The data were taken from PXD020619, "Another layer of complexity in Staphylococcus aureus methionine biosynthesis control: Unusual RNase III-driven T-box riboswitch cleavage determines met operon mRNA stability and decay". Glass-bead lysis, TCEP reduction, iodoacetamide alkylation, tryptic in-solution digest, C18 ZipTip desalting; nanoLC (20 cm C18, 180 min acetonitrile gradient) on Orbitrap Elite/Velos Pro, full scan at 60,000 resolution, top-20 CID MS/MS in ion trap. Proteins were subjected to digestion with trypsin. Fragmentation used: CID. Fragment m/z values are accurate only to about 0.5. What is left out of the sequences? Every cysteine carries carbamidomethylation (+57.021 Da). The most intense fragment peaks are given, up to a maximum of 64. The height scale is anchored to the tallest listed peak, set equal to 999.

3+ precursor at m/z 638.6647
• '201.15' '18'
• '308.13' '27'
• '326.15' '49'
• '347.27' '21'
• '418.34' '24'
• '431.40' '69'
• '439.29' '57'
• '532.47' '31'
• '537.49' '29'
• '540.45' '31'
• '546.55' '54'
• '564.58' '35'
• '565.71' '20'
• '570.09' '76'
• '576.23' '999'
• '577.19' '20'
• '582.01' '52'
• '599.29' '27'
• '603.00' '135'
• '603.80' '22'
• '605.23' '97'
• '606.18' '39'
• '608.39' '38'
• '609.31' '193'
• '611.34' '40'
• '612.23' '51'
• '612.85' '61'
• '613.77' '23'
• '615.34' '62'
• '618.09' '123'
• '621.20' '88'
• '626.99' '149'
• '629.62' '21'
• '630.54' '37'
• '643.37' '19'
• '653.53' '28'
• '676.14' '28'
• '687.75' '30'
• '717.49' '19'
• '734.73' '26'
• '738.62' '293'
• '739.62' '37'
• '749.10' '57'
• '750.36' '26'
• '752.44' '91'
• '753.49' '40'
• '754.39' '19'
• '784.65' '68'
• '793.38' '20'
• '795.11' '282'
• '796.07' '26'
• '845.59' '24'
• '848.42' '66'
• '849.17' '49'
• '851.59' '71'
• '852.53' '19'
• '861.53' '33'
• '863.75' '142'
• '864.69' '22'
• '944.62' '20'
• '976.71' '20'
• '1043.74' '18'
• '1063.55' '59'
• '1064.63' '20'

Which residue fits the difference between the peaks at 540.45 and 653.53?
That is a gap of 113.08, so it matches leucine or isoleucine (L/I) (residue mass 113.08).

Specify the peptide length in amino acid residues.
18 amino acid residues.

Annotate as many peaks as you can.
b3 (326.15), y3 (347.27), y4 (418.34), b4 (439.29), y10^2 (532.47), b5 (540.45), y16^3 (576.23), y11^2 (582.01), y17^3 (605.23), b17^3 (609.31), b6 (653.53), y14^2 (738.62), b14^2 (749.10), b7 (752.44), b7 M+1 (753.49), b15^2 (784.65), y15^2 (795.11), b8 (851.59), b8 M+1 (852.53), y8 (861.53), y16^2 (863.75), y10 (1063.55), y10 M+1 (1064.63)

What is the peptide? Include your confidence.
TSHITIVVSDGKEEAKEA
Match probability: 0.99
Other contenders: none

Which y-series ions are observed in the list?
y3, y4, y8, y10, y11, y14, y15, y16 and y17.

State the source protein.
Large ribosomal subunit protein uL22 (rplV, A6QJ87), residues 100 to 117.